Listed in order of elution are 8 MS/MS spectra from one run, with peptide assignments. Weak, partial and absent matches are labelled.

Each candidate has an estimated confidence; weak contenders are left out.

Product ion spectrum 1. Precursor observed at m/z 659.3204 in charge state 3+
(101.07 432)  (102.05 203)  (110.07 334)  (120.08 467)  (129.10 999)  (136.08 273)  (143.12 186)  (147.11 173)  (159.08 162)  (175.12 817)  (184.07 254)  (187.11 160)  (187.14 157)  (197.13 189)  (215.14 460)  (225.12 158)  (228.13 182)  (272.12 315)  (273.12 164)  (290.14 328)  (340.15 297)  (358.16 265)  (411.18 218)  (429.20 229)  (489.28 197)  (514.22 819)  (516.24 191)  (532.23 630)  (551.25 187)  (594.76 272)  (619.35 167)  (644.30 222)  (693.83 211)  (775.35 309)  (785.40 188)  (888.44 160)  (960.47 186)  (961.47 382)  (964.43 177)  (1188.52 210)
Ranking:
- GSGAFAVVVSHDDDK[+57.0215]GTTR (prob. 25%)
Measured neutral mass: 1974.939 Da
Fragment ions:
(101.07 432)[none]  (102.05 203)[none]  (110.07 334)[Imm-H]  (120.08 467)[Imm-F]  (129.10 999)[none]  (136.08 273)[none]  (143.12 186)[none]  (147.11 173)[none]  (159.08 162)[none]  (175.12 817)[y1]  (184.07 254)[b3-H2O]  (187.11 160)[none]  (187.14 157)[none]  (197.13 189)[none]  (215.14 460)[none]  (225.12 158)[none]  (228.13 182)[none]  (272.12 315)[none]  (273.12 164)[b4]  (290.14 328)[none]  (340.15 297)[none]  (358.16 265)[none]  (411.18 218)[none]  (429.20 229)[none]  (489.28 197)[none]  (514.22 819)[none]  (516.24 191)[none]  (532.23 630)[none]  (551.25 187)[y9^2]  (594.76 272)[y10^2]  (619.35 167)[y5]  (644.30 222)[y11^2]  (693.83 211)[y12^2]  (775.35 309)[none]  (785.40 188)[none]  (888.44 160)[none]  (960.47 186)[none]  (961.47 382)[none]  (964.43 177)[y8]  (1188.52 210)[y10]

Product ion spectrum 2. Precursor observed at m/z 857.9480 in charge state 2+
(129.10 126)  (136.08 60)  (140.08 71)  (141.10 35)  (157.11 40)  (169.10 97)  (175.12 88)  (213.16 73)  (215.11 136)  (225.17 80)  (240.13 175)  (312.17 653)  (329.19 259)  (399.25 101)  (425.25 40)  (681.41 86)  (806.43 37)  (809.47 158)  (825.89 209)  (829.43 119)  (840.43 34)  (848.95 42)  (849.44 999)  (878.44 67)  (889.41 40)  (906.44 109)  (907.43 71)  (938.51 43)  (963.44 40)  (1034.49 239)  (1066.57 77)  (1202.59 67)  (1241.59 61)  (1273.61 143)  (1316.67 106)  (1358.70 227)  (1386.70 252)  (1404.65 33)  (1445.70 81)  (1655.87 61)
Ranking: not identified
Measured neutral mass: 1713.881 Da

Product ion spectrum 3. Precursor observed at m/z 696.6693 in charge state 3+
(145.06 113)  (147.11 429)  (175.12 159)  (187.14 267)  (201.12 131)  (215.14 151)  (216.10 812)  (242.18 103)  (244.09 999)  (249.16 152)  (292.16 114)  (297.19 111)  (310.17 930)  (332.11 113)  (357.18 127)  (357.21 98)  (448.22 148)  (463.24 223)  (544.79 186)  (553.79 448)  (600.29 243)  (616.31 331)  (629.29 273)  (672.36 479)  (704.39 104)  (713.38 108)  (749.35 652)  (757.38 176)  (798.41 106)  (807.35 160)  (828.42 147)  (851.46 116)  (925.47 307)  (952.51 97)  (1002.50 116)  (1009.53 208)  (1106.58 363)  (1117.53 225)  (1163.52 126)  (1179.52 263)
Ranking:
- [+57.0215]-DAIKDIGYDDPAKGFDYK (prob. 55%)
- D[+57.0215]AIKDIGYDDPAKGFDYK (prob. 15%)
The fragments leave the site open.
Measured neutral mass: 2086.986 Da
Fragment ions for the first candidate:
(145.06 113)[a1]  (147.11 429)[y1]  (175.12 159)[none]  (187.14 267)[none]  (201.12 131)[none]  (215.14 151)[none]  (216.10 812)[a2]  (242.18 103)[int IK]  (244.09 999)[b2]  (249.16 152)[none]  (292.16 114)[y2-H2O]  (297.19 111)[int PAK]  (310.17 930)[y2]  (332.11 113)[none]  (357.18 127)[b3]  (357.21 98)[int IKD]  (448.22 148)[int KGFD]  (463.24 223)[y8^2]  (544.79 186)[none]  (553.79 448)[none]  (600.29 243)[b5]  (616.31 331)[int PAKGFD]  (629.29 273)[y5]  (672.36 479)[none]  (704.39 104)[none]  (713.38 108)[b6]  (749.35 652)[none]  (757.38 176)[y6]  (798.41 106)[none]  (807.35 160)[none]  (828.42 147)[y7]  (851.46 116)[none]  (925.47 307)[y8]  (952.51 97)[none]  (1002.50 116)[none]  (1009.53 208)[none]  (1106.58 363)[none]  (1117.53 225)[none]  (1163.52 126)[b10]  (1179.52 263)[none]

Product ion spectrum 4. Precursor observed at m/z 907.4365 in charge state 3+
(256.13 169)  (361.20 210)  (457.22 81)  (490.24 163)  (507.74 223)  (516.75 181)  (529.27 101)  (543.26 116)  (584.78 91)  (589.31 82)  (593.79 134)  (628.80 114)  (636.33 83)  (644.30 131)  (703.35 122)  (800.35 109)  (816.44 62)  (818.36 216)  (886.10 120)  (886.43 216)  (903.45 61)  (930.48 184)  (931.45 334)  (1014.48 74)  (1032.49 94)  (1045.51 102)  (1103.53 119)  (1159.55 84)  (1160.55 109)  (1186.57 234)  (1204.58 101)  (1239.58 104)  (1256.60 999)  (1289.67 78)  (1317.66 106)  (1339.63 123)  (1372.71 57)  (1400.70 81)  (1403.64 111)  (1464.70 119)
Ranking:
- [+57.0215]-RLSDDSSLTATLM[+15.9949]PNDNLNVEWR (prob. 50%)
- RLSD[+57.0215]DSSLTATLM[+15.9949]PNDNLNVEWR (prob. 20%)
The fragments leave the site open.
Measured neutral mass: 2719.288 Da
Fragment ions for the first candidate:
(256.13 169)[none]  (361.20 210)[y2]  (457.22 81)[b8-H2O^2]  (490.24 163)[y3]  (507.74 223)[b9-H2O^2]  (516.75 181)[b9^2]  (529.27 101)[b4]  (543.26 116)[b10-H2O^2]  (584.78 91)[none]  (589.31 82)[y4]  (593.79 134)[b11-H2O^2]  (628.80 114)[y10^2]  (636.33 83)[none]  (644.30 131)[b5]  (703.35 122)[y5]  (800.35 109)[b7-H2O]  (816.44 62)[y6]  (818.36 216)[b7]  (886.10 120)[p-CH4SO^3]  (886.43 216)[p-CH4SO^3 isotope]  (903.45 61)[a8]  (930.48 184)[y7]  (931.45 334)[b8]  (1014.48 74)[b9-H2O]  (1032.49 94)[b9]  (1045.51 102)[y8]  (1103.53 119)[b10]  (1159.55 84)[y9]  (1160.55 109)[y9 isotope]  (1186.57 234)[b11-H2O]  (1204.58 101)[b11]  (1239.58 104)[y10-NH3]  (1256.60 999)[y10]  (1289.67 78)[a12]  (1317.66 106)[b12]  (1339.63 123)[y11-CH4SO]  (1372.71 57)[none]  (1400.70 81)[b13-CH4SO]  (1403.64 111)[y11]  (1464.70 119)[b13]

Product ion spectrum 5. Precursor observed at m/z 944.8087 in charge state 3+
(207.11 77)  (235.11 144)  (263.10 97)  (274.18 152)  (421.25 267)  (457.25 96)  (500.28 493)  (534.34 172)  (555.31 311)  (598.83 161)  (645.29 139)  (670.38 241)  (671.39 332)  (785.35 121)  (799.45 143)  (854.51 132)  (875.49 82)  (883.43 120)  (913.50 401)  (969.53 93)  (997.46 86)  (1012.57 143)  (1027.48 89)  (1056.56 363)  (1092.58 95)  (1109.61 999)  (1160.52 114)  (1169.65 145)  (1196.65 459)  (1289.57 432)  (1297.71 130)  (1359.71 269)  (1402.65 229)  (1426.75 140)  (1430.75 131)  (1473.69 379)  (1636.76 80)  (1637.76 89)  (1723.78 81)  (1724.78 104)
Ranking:
- FDIELAH[+57.0215]GGYELAYSPVNQHIFVR (prob. 45%)
- FDIE[+57.0215]LAHGGYELAYSPVNQHIFVR (prob. 20%)
The fragments leave the site open.
Measured neutral mass: 2831.404 Da
Fragment ions for the first candidate:
(207.11 77)[none]  (235.11 144)[a2]  (263.10 97)[b2]  (274.18 152)[y2]  (421.25 267)[y3]  (457.25 96)[y7^2]  (500.28 493)[none]  (534.34 172)[y4]  (555.31 311)[y9^2]  (598.83 161)[y10^2]  (645.29 139)[b11^2]  (670.38 241)[none]  (671.39 332)[y5]  (785.35 121)[none]  (799.45 143)[y6]  (854.51 132)[none]  (875.49 82)[none]  (883.43 120)[b7]  (913.50 401)[y7]  (969.53 93)[none]  (997.46 86)[b9]  (1012.57 143)[y8]  (1027.48 89)[none]  (1056.56 363)[none]  (1092.58 95)[y9-NH3]  (1109.61 999)[y9]  (1160.52 114)[b10]  (1169.65 145)[none]  (1196.65 459)[y10]  (1289.57 432)[b11]  (1297.71 130)[none]  (1359.71 269)[y11]  (1402.65 229)[b12]  (1426.75 140)[none]  (1430.75 131)[y12]  (1473.69 379)[b13]  (1636.76 80)[b14]  (1637.76 89)[b14 isotope]  (1723.78 81)[b15]  (1724.78 104)[b15 isotope]

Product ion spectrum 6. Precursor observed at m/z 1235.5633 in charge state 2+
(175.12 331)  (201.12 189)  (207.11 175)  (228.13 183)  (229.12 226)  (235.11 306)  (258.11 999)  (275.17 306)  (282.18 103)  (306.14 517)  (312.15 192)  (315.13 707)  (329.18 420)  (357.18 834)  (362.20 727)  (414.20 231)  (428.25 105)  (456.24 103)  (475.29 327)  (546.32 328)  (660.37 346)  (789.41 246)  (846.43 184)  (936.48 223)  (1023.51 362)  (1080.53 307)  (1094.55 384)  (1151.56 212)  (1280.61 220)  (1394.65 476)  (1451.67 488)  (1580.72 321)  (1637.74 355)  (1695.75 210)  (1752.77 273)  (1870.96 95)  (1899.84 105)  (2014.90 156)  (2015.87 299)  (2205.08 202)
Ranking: no confident match
Measured neutral mass: 2469.112 Da

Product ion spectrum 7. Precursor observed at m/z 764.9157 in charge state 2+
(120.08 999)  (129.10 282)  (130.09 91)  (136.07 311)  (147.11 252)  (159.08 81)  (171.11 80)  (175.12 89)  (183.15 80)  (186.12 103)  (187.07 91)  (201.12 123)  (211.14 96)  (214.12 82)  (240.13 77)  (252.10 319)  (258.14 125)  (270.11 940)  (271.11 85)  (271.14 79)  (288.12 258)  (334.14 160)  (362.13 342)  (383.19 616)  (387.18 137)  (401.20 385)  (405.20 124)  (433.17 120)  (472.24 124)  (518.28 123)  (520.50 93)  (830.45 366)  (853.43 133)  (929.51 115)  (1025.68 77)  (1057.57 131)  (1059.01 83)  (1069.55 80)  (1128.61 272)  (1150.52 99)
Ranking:
- [+27.9949]-ASTIAQVVNVLEEK (prob. 85%)
Theoretical neutral mass: 1527.8144 Da | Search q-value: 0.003 | Species: Phaeodactylum tricornutum | Measured neutral mass: 1527.817 Da
Fragment ions:
(120.08 999)[none]  (129.10 282)[y1-H2O]  (130.09 91)[y1-NH3]  (136.07 311)[none]  (147.11 252)[y1]  (159.08 81)[a2]  (171.11 80)[none]  (175.12 89)[none]  (183.15 80)[none]  (186.12 103)[int VN-CO]  (187.07 91)[b2]  (201.12 123)[none]  (211.14 96)[none]  (214.12 82)[int VN]  (240.13 77)[none]  (252.10 319)[none]  (258.14 125)[y2-H2O]  (270.11 940)[b3-H2O]  (271.11 85)[none]  (271.14 79)[none]  (288.12 258)[b3]  (334.14 160)[none]  (362.13 342)[none]  (383.19 616)[b4-H2O]  (387.18 137)[y3-H2O]  (401.20 385)[b4]  (405.20 124)[y3]  (433.17 120)[none]  (472.24 124)[b5]  (518.28 123)[y4]  (520.50 93)[none]  (830.45 366)[y7]  (853.43 133)[none]  (929.51 115)[y8]  (1025.68 77)[none]  (1057.57 131)[y9]  (1059.01 83)[none]  (1069.55 80)[none]  (1128.61 272)[y10]  (1150.52 99)[none]

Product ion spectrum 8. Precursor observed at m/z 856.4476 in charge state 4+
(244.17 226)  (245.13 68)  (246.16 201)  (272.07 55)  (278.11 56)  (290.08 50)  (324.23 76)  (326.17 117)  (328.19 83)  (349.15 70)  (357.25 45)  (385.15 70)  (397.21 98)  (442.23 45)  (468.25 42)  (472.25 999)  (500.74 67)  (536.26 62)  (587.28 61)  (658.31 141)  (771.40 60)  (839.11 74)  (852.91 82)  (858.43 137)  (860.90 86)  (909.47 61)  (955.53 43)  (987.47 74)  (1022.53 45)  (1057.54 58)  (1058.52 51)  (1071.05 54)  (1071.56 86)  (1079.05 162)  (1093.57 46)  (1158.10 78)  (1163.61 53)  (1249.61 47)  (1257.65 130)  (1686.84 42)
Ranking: unidentified
Measured neutral mass: 3421.761 Da

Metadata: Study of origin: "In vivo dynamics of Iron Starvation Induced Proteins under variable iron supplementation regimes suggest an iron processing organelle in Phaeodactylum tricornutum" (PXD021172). The sample was obtained from Phaeodactylum tricornutum. Recorded for this sample: material: cells. The digesting enzyme was trypsin. The instrument used was Q Exactive Plus.